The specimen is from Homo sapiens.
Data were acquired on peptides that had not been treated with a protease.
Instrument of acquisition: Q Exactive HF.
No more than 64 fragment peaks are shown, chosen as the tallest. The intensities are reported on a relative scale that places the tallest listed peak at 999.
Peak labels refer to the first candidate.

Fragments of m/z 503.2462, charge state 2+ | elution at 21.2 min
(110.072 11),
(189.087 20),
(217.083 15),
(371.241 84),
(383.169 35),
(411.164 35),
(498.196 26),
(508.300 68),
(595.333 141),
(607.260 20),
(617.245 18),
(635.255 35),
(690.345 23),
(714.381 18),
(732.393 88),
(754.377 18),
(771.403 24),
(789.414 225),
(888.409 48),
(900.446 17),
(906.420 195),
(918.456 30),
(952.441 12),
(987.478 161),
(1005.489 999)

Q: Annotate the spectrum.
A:
- y3 +PRV, 371.241
- y4 +H, 508.300
- y5 +S, 595.333
- y6 +H, 732.393
- y7 +G, 789.414
- y8 +E, 918.456
- b2 +SE, 217.083
- b4 +GH, 411.164
- b5 +S, 498.196
- b6 +H, 635.255
- b8 +PR, 888.409
- y6-H2O, 714.381
- y7-H2O, 771.403
- y8-H2O, 900.446
- b6-H2O, 617.245
- a2, 189.087
- a4, 383.169
- a6, 607.260
- precursor, 1005.489
- imm(H), 110.072

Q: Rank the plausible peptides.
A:
1. SEGHSHPRV (high)